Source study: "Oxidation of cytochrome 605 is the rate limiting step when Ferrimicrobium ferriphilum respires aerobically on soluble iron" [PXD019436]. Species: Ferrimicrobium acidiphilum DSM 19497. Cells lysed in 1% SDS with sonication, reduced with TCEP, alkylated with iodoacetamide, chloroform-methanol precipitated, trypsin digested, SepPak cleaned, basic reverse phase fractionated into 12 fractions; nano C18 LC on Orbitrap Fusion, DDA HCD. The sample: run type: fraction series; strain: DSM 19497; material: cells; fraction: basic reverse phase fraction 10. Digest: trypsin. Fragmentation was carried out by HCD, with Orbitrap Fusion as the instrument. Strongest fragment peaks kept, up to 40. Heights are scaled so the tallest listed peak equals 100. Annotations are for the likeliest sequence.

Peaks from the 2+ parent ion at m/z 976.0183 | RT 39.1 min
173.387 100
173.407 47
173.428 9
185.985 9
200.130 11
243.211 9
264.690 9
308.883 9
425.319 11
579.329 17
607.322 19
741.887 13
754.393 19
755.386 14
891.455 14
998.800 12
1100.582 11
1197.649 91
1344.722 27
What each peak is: 1197.65: y10; 1344.72: y11; 607.32: b6; 754.39: b7; 579.33: a6
Best hit: AVIADHFPEVEVLENLR
Confidence: tentative, 60%